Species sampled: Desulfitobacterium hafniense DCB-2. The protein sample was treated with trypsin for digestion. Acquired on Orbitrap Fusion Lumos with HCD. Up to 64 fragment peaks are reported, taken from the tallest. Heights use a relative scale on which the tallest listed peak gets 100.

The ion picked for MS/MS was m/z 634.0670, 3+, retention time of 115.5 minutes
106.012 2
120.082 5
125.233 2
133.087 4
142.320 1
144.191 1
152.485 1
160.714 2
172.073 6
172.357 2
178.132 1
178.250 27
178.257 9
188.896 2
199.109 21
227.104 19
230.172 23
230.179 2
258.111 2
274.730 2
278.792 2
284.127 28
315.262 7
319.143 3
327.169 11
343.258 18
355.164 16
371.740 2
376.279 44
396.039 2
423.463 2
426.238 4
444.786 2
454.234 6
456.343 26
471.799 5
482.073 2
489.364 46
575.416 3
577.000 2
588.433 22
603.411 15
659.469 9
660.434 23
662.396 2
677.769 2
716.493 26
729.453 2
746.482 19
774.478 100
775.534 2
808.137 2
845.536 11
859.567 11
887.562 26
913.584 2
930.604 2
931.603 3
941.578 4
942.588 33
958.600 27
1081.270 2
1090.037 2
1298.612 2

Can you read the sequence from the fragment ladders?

The precursor ion at m/z 634.0670 carries charge 3+, so its neutral mass is 1899.179 Da.

y series from the C-terminal end, starting value H2O + H+ (19.018):
y1 376.279: +357.261 = K(+229.16)
y2 489.364: +113.085 = L/I
y3 588.433: +99.069 = V
y4 659.469: +71.036 = A
y5 716.493: +57.024 = G
y6 845.536: +129.043 = E
y7 942.588: +97.052 = P
From the last y ion up to MH+: 957.60 = a stretch that the mass alone does not identify

From the N-terminus, the b series, with one proton (1.007) as its origin:
b1 343.258: +342.251 = L/I with the terminal +229.16
b2 456.343: +113.085 = L/I
b3 603.411: +147.068 = F
b4 660.434: +57.023 = G
b5 774.478: +114.044 = N
b6 887.562: +113.084 = L/I
b7 958.600: +71.038 = A

The peptide assignment is [TMT6plex]-ILFGNLAPEGAVIK[TMT6plex], for which the calculated mass is 1899.160 Da. Note that the steps do not separate L from I.

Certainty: almost certain
Fragment matches:
y1 +K[TMT6plex]	376.279
y2 +I	489.364
y3 +V	588.433
y4 +A	659.469
y5 +G	716.493
y6 +E	845.536
y7 +P	942.588
y7²⁺	471.799
b1 +[TMT6plex]-I	343.258
b2 +L	456.343
b3 +F	603.411
b4 +G	660.434
b5 +N	774.478
b6 +L	887.562
b7 +A	958.600
b7-NH3	941.578
a1	315.262
a3	575.416
a5	746.482
a6	859.567
a7	930.604
internal GN	172.073
internal PE-CO	199.109
internal PE	227.104
internal EGA	258.111
internal PEG	284.127
internal FGN	319.143
internal APEG	355.164
internal PEGAV	454.234
Imm-F	120.082
whole tag	230.172
a7+i	931.603